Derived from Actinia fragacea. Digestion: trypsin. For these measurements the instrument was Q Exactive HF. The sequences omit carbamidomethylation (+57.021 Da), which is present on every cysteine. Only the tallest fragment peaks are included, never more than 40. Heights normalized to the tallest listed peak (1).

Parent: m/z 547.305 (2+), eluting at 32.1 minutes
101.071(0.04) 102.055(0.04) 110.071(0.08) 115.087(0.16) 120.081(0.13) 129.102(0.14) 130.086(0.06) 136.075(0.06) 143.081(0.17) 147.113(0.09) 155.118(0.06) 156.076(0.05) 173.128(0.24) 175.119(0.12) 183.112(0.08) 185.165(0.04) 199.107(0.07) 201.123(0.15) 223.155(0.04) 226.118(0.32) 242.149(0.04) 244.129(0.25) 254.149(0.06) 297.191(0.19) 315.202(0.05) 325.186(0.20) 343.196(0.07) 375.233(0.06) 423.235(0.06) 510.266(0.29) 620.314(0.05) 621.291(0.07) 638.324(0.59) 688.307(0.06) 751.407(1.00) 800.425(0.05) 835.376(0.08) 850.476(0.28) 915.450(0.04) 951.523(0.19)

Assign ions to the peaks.
751.407 is y6; 638.324 is y5; 226.118 is b3-H2O; 510.266 is y4; 850.476 is y7; 244.129 is b3; 173.128 is internal TV-CO; 325.186 is b4-H2O; 951.523 is y8; 143.081 is b2; 115.087 is a2; 201.123 is internal TV; 120.081 is F immonium; 175.119 is y1; 183.112 is internal TV-H2O; 343.196 is b4; 423.235 is y3; 620.314 is y5-H2O; 315.202 is a4; 101.071 is Q immonium; 242.149 is internal IQ

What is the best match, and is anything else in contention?
AATVIQSTFR, 0.99

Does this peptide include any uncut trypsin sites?
No, none.

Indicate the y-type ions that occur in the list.
y1, y3, y4, y5, y6, y7 and y8.

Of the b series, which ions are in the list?
b2, b3 and b4.

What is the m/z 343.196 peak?
m/z 343.196 represents b4, namely the first 4 residues (AATV), charge 1+.